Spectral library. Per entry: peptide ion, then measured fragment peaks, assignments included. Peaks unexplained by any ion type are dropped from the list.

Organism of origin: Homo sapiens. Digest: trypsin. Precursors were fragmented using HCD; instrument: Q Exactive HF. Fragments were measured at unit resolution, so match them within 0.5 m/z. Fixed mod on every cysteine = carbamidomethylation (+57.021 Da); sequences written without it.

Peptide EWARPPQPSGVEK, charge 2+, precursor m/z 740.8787
  (129.13,98) [y1-H2O]
  (147.20,100) [y1]
  (276.20,50) [y2]
  (288.10,43) [a2]
  (298.20,34) [b2-H2O]
  (369.21,43) [b3-H2O]
  (432.24,36) [y4]
  (525.21,47) [b4-H2O]
  (543.34,78) [b4]
  (616.31,65) [y6]
  (847.43,47) [b7-H2O]
  (865.42,96) [b7]
  (938.49,64) [y9]
  (1106.62,66) [b10]
  (1165.60,38) [y11]
Confidence: confident, 99%